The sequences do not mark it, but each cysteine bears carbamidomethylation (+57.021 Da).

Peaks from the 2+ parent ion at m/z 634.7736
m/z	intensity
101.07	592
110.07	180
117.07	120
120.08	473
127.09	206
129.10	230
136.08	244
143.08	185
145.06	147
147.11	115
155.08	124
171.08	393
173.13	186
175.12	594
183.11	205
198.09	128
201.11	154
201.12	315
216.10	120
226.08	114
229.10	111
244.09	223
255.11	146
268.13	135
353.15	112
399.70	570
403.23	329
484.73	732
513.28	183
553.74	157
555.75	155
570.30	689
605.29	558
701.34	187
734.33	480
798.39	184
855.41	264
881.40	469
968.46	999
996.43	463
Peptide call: GSQDFESDLDR
Est. probability: 0.99
PTMs: none
Formula: C51H77N15O23
Mass error: +0.8 ppm
Matched intensity: 38%
Bond coverage: 7 of 10
Protein: DNA repair protein RAD50 (RAD50, Q92878)
Protein positions: 634-644
Species: Homo sapiens
Measured neutral mass: 1267.533 Da
Cleavage: one end was not made by the enzyme
Order taken from the database: G1-S2, S7-D8, L9-D10
Ions assigned: 101.07 immonium Q, 117.07 a2, 120.08 immonium F, 145.06 b2, 175.12 y1, 255.11 b3-H2O, 403.23 y3, 553.74 y9-H2O²⁺, 605.29 y5, 734.33 y6, 881.40 y7, 996.43 y8

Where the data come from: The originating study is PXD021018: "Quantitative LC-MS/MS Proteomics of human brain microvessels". The sample is from Homo sapiens. Experimental condition: material: brain microvessels; extract: tryptic peptides (FASP). Enzyme used for proteolysis: trypsin. Acquisition details: instrument Q Exactive HF, fragmentation HCD.